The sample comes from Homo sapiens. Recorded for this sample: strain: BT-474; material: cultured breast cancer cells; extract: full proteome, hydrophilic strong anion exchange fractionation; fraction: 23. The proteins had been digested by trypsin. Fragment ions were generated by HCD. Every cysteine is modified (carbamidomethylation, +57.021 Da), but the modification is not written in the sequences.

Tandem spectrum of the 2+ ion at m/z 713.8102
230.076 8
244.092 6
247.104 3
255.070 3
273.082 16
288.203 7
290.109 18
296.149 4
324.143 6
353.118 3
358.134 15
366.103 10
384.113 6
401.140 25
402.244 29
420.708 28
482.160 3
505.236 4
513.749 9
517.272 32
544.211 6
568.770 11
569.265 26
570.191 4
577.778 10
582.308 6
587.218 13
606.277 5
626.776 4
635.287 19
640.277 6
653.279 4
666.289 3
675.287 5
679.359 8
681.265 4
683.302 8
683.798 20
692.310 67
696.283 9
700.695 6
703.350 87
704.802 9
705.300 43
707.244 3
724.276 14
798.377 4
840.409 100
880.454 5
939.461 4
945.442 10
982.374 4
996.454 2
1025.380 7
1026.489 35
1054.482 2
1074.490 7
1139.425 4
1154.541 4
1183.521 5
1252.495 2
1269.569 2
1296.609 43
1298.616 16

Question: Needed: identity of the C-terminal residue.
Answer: Arginine (R).

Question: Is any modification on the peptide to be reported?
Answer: Affirmative: carbamylation on the N-terminus.

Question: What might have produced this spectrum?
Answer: (+43.01)-NDQWHWDNIR (confident, 99%)

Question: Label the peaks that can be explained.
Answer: 230.076 internal-DN | 244.092 internal-DQ | 255.070 b2-18 | 273.082 b2 | 288.203 y2 | 296.149 internal-WH-28 | 324.143 internal-WH | 384.113 b3-17 | 401.140 b3 | 402.244 y3 | 420.708 y6^2 | 505.236 y7-17^2 | 513.749 y7^2 | 517.272 y4 | 568.770 y8-18^2 | 569.265 y8-17^2 | 570.191 b4-17 | 577.778 y8^2 | 587.218 b4 | 626.776 y9-17^2 | 635.287 y9^2 | 696.283 a5 | 703.350 y5 | 704.802 p-18^2 | 705.300 p-17^2 | 707.244 b5-17 | 724.276 b5 | 840.409 y6 | 1025.380 b7 | 1026.489 y7 | 1139.425 b8 | 1154.541 y8 | 1252.495 b9 | 1269.569 y9

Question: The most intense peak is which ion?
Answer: At m/z 840.409: y6, corresponding to the last 6 residues (HWDNIR), charge 1+.

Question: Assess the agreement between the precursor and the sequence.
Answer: Expected m/z 713.8160; deviation -8.1 ppm.

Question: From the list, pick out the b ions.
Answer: b2, b3, b4, b5, b7, b8 and b9.

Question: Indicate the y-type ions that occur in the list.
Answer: y2, y3, y4, y5, y6, y7, y8 and y9.